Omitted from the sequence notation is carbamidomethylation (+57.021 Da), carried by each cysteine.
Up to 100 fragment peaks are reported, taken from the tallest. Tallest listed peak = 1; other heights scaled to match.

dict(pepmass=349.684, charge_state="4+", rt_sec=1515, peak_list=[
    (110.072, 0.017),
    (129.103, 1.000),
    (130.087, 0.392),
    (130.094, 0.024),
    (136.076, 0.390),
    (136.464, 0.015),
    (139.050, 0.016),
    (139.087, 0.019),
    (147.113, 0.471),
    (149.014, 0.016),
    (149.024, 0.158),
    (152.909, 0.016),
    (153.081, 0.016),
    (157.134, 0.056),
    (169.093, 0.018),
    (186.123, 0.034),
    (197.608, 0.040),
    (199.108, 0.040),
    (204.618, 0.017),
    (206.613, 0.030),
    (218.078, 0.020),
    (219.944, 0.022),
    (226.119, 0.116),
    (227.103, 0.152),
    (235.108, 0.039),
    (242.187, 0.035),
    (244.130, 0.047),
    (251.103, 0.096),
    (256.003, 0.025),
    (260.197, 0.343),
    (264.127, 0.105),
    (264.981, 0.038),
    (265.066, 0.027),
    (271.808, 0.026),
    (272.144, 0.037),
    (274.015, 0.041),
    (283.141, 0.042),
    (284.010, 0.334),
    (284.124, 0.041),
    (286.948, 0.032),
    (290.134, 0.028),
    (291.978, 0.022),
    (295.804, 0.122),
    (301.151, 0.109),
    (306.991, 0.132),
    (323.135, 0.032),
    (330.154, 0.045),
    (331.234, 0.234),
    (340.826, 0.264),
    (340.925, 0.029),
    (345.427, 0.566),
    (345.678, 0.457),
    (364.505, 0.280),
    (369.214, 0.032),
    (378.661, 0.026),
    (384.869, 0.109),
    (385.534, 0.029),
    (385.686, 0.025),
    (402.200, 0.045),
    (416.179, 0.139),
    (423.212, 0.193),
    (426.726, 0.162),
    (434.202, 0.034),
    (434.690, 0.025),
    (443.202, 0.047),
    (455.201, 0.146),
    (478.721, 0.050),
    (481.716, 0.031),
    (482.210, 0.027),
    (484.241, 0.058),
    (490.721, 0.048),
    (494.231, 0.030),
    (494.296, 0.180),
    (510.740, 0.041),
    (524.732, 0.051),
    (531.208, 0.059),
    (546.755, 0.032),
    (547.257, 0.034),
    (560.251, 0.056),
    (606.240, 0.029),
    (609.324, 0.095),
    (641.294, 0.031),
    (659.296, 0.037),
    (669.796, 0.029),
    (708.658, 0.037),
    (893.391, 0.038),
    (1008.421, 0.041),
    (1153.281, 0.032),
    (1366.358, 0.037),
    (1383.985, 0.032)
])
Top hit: KDGKDDKDYALK (99%)
Molecular formula: C60H98N16O22
Explained intensity: 66%
Bonds covered: 11 of 11
From protein: Cyclin-dependent kinase 8 (CDK8, P49336)
Residues: 41-52
Residues whose order the peaks leave open: none
Annotated peaks: y1-H2O (129.103), y1-NH3 (130.087), Imm-Y (136.076), y1 (147.113), GK internal (186.123), b4-NH3²⁺ (206.613), b2-H2O (226.119), b2-NH3 (227.103), YA internal (235.108), y2-H2O (242.187), b2 (244.130), y2 (260.197), b5-NH3²⁺ (264.127), b3-H2O (283.141), b3-NH3 (284.124), b3 (301.151), b6²⁺ (330.154), y3 (331.234), parent-NH3⁴⁺ (345.427), parent-NH3⁴⁺+i (345.678), y6²⁺ (369.214), y10³⁺ (384.869), b7-NH3²⁺ (385.686), DGKD internal (416.179), y11³⁺ (423.212), y7²⁺ (426.726), b8-NH3²⁺ (443.202), y8²⁺ (484.241), y4 (494.296), b9-NH3²⁺ (524.732), b10-NH3²⁺ (560.251), y5 (609.324), b6-H2O (641.294), b6 (659.296)

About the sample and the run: The sample material stems from Homo sapiens. Digest: trypsin. Fragmentation = HCD.